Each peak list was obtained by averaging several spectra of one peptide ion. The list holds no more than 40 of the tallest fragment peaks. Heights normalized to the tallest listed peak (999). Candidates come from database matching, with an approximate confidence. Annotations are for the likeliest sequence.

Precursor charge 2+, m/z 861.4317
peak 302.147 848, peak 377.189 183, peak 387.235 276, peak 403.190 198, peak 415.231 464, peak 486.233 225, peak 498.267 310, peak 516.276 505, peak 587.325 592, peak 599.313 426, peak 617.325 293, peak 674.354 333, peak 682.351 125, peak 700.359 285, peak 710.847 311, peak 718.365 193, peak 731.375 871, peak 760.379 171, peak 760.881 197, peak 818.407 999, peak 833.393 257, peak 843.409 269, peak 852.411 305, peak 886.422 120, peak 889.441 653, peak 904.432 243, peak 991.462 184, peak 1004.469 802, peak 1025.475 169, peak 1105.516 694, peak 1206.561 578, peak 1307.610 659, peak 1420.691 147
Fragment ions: {"b3": 302.147, "y3": 377.189, "a4": 387.235, "b4": 415.231, "b5-H2O": 498.267, "b5": 516.276, "y5": 587.325, "b6-H2O": 599.313, "b6": 617.325, "y6": 674.354, "b7-H2O": 700.359, "y14^2": 710.847, "b7": 718.365, "y7": 731.375, "y15^2": 760.379, "y15^2 isotope": 760.881, "y8": 818.407, "b8": 833.393, "prec-H2O^2": 852.411, "b9-H2O": 886.422, "y9": 889.441, "b9": 904.432, "b10": 991.462, "y10": 1004.469, "y11": 1105.516, "y12": 1206.561, "y13": 1307.610, "y14": 1420.691}
Sequences that fit:
* MAVITTTDASGSPLAMR - 0.99
Modified residues: none
Calculated mass: 1720.8488 Da
Bond coverage: 12 of 16
Residues the ladder does not order: M1-A2, P13-L14, A15-R17

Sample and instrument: Species sampled: Zea mays. Spectra were acquired by CID fragmentation.